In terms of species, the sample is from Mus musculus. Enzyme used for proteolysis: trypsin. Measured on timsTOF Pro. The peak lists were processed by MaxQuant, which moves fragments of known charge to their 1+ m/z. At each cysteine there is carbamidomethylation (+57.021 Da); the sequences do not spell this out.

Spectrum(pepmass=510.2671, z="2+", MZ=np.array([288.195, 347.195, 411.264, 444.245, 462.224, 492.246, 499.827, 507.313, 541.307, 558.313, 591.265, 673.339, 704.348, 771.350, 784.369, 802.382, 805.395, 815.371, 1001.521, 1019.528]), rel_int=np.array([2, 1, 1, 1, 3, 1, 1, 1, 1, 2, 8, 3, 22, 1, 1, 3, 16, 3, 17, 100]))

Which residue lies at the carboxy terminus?
K = lysine.

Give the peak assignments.
1019.528 precursor
704.348 y6
805.395 y7
591.265 y5
462.224 y4
802.382 b6
673.339 b5
558.313 b4
288.195 a2
784.369 b6-H2O
411.264 b3-H2O
347.195 y3

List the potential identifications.
1. K[hydroxyisobutyryl]TLEDEAK | strong

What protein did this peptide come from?
Myosin-9 (Myh9, Q8VDD5), residues 1174 to 1181.

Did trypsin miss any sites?
The peptide contains none.

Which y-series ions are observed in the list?
y3, y4, y5, y6 and y7.